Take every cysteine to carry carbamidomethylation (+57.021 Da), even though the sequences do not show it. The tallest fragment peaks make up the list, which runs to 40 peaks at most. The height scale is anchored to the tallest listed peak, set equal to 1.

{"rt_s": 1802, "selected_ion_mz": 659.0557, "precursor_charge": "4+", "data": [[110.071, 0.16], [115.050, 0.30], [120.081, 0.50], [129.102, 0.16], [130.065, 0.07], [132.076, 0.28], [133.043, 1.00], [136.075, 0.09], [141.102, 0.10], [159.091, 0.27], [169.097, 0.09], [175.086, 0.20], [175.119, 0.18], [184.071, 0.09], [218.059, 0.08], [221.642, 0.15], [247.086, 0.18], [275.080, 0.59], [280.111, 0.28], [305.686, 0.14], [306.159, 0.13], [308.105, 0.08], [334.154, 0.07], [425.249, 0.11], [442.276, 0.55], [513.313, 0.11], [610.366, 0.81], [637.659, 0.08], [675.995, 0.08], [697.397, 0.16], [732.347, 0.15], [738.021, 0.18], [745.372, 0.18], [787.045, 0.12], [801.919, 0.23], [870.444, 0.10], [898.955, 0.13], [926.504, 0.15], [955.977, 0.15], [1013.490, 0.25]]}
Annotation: 175.119 (y1 +R) | 442.276 (y4 +PGL) | 221.642 (y4++) | 513.313 (y5 +A) | 610.366 (y6 +P) | 305.686 (y6++) | 697.397 (y7 +S) | 926.504 (y9 +QT) | 745.372 (y13++) | 801.919 (y14++ +L) | 870.444 (y15++ +H) | 898.955 (y16++ +G) | 955.977 (y17++ +N) | 637.659 (y17+++) | 1013.490 (y18++ +D) | 675.995 (y18+++) | 738.021 (y19+++ +W) | 787.045 (y20+++ +F) | 115.050 (b2 +GG) | 275.080 (b3 +C) | 425.249 (y4-NH3) | 247.086 (a3) | 141.102 (internal PA-CO) | 169.097 (internal PA) | 218.059 (internal GC) | 280.111 (internal CF-CO) | 306.159 (internal FW-CO) | 308.105 (internal CF) | 334.154 (internal FW) | 110.071 (imm. H) | 120.081 (imm. F) | 133.043 (imm. C(cam)) | 136.075 (imm. Y) | 159.091 (imm. W)
Peptide call: GGCFWDNGHLYREDQTSPAPGLR
Est. probability: 99%
Chemical formula: C114H165N35O36S
Monoisotopic mass: 2632.1877 Da
Protein: Phosphoinositide-3-kinase-interacting protein 1 (PIK3IP1, Q96FE7)
Taxon: Homo sapiens
Measured neutral mass: 2632.194 Da
Residues whose order the peaks leave open: Y11-D14, Q15-T16, P20-L22

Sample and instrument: Taxonomy: Homo sapiens. For these spectra the fragmentation method was HCD.